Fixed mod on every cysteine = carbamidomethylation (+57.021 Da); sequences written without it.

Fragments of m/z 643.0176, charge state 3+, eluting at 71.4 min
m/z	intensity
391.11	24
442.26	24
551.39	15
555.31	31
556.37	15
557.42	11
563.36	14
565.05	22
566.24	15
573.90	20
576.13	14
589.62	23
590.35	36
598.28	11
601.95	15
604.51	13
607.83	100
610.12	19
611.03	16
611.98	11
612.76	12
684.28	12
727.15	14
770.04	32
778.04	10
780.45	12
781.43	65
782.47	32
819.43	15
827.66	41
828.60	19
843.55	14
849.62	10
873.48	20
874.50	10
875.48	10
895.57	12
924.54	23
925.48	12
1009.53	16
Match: K(+8)PSEIQQVNNPELGLSR(+10) 0.99
PTMs: a heavy SILAC label on K1 and a heavy SILAC label on R17
Theoretical neutral mass: 1926.0290 Da
Matched intensity: 30%
Bonds covered: 8 of 16
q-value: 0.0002
From protein: Palladin (PALLD, Q8WX93)
Protein positions: 580-596
Labelled peaks:
391.11	24	n/a
442.26	24	y4
551.39	15	n/a
555.31	31	y5
556.37	15	y5 isotope
557.42	11	n/a
563.36	14	b5
565.05	22	n/a
566.24	15	n/a
573.90	20	b10++
576.13	14	n/a
589.62	23	n/a
590.35	36	n/a
598.28	11	n/a
601.95	15	n/a
604.51	13	n/a
607.83	100	n/a
610.12	19	n/a
611.03	16	n/a
611.98	11	n/a
612.76	12	n/a
684.28	12	y6
727.15	14	n/a
770.04	32	n/a
778.04	10	n/a
780.45	12	n/a
781.43	65	y7
782.47	32	y7 isotope
819.43	15	b7
827.66	41	n/a
828.60	19	n/a
843.55	14	n/a
849.62	10	n/a
873.48	20	n/a
874.50	10	n/a
875.48	10	n/a
895.57	12	y8
924.54	23	n/a
925.48	12	n/a
1009.53	16	y9

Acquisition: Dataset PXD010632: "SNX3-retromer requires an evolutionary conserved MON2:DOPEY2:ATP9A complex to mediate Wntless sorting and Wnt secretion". Taxon: Homo sapiens. Experimental condition: strain: RPE-1; material: cell lysate; extract: GFP nanotrap immunoprecipitation; silac channels: GFP (light), GFP-SNX3 (medium), GFP-SNX12 (heavy). Proteins were cut into peptides with trypsin. Instrument and fragmentation method: LTQ Orbitrap Velos, CID. Expect fragment mass errors of up to 0.5 m/z.